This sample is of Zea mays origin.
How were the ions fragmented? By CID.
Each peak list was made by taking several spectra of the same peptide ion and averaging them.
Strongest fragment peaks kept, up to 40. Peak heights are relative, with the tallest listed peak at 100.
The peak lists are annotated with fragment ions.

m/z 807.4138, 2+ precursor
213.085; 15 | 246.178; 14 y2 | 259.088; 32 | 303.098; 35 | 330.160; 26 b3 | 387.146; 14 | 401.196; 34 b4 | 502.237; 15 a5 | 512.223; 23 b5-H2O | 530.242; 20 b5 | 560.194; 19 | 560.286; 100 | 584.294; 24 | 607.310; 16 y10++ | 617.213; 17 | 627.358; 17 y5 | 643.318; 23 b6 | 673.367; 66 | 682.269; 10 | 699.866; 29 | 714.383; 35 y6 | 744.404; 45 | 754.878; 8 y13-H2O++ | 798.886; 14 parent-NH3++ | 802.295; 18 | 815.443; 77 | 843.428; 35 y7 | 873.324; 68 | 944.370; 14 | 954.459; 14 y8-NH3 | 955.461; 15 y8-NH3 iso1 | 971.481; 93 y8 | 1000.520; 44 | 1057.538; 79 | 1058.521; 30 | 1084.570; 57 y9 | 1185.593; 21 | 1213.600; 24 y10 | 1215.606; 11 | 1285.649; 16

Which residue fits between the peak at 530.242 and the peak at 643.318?
Peak-to-peak difference 113.076; matches leucine or isoleucine (L/I), residue mass 113.084.

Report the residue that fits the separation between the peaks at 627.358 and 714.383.
The gap comes to 87.025. The residue that fits is serine (S), residue mass 87.032.

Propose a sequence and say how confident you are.
1. SEIAEIQESLMHVK - 99%

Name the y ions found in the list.
y2, y5, y6, y7, y8, y9 and y10.

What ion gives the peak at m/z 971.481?
Peak m/z 971.481 -> y8: the last 8 residues (QESLMHVK), charge 1+.

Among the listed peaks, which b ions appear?
b3, b4, b5 and b6.